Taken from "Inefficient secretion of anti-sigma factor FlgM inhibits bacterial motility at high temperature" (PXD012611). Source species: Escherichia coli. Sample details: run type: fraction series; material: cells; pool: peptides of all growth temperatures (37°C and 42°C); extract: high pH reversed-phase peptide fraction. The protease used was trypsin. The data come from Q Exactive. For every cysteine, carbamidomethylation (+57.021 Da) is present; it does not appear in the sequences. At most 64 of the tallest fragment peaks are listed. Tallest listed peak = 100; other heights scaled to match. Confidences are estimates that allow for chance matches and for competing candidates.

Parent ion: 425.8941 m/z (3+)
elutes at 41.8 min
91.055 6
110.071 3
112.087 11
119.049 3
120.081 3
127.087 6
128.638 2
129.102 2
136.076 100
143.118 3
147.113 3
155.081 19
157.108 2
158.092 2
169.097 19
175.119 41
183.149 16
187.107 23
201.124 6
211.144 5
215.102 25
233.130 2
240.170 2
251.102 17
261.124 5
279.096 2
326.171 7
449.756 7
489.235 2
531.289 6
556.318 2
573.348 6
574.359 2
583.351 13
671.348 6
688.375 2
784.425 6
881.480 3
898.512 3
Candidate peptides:
1) VDYPLDELRR - confident, 99%
Modified residues: none
Elemental formula: C56H90N16O18
Calculated monoisotopic mass: 1274.6619 Da
Mass error: -1.1 ppm
Share of listed intensity explained: 77%
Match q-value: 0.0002
Protein match: HTH-type transcriptional regulator YjdC (yjdC, P0ACU7)
Protein positions: 31-40
Observed mass: 1274.660 Da
Identified fragments:
91.055 6 [unassigned]
110.071 3 [unassigned]
112.087 11 [imm. R-17]
119.049 3 [unassigned]
120.081 3 [unassigned]
127.087 6 [unassigned]
128.638 2 [unassigned]
129.102 2 [unassigned]
136.076 100 [imm. Y]
143.118 3 [unassigned]
147.113 3 [unassigned]
155.081 19 [unassigned]
157.108 2 [y1-18]
158.092 2 [y1-17]
169.097 19 [unassigned]
175.119 41 [y1]
183.149 16 [internal PL-28]
187.107 23 [a2]
201.124 6 [unassigned]
211.144 5 [internal PL]
215.102 25 [b2]
233.130 2 [internal YP-28]
240.170 2 [unassigned]
251.102 17 [internal DY-28]
261.124 5 [internal YP]
279.096 2 [internal DY]
326.171 7 [internal PLD]
449.756 7 [y7^2]
489.235 2 [internal DYPL]
531.289 6 [y8^2]
556.318 2 [y4-17]
573.348 6 [y4]
574.359 2 [unassigned]
583.351 13 [unassigned]
671.348 6 [y5-17]
688.375 2 [y5]
784.425 6 [y6-17]
881.480 3 [y7-17]
898.512 3 [y7]